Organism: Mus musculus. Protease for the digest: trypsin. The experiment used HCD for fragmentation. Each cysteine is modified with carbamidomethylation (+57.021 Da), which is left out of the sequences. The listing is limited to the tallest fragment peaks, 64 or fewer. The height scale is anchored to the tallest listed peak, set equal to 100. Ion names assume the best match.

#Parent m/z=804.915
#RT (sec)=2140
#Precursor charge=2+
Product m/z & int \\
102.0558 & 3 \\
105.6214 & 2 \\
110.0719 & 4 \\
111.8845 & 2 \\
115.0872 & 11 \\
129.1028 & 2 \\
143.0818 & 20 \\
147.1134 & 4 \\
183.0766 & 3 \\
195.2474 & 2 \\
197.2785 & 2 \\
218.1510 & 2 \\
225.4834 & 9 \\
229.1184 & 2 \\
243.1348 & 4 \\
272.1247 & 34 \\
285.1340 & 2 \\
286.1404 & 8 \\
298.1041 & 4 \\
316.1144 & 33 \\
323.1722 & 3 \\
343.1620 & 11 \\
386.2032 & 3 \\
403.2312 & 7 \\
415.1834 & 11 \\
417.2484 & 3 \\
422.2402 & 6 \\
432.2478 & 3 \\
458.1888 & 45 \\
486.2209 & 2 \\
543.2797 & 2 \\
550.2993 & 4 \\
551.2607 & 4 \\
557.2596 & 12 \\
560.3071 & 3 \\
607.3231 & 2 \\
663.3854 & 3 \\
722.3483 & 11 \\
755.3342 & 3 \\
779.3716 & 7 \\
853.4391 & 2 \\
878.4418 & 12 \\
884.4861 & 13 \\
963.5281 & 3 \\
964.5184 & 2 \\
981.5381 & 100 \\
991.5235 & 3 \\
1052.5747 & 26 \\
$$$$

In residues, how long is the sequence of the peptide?
It has 15 residues.

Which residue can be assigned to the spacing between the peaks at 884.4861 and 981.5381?
For a gap of 97.0520, the match is proline (P), with residue mass 97.0528.

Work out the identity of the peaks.
y1 +K 147.11
y4 +GDL 432.25
y5 +Q 560.31
y8 +PQV 884.49
y9 +P 981.54
y10 +A 1052.57
b1 +(+43.01)-V 143.08
b2 +E 272.12
b3 +A 343.16
b4 +D 458.19
b5 +V 557.26
y1-H2O 129.10
y5-NH3 543.28
y9-H2O 963.53
y9-NH3 964.52
a1 115.09
internal DL 229.12
internal ADV 286.14
internal EAD-H2O 298.10
internal EAD 316.11
internal PPQ 323.17
internal EADV 415.18
internal PPQV 422.24
internal PPQVQ 550.30
internal PPQVQG 607.32
imm E 102.06

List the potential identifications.
(+43.01)-VEADVAPPQVQGDLK
Assignment confidence: 0.90

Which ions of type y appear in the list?
y1, y4, y5, y8, y9 and y10.

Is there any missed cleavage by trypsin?
None present.

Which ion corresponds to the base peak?
Assignment for m/z 981.5381: y9, i.e. the last 9 residues (PPQVQGDLK), charge 1+.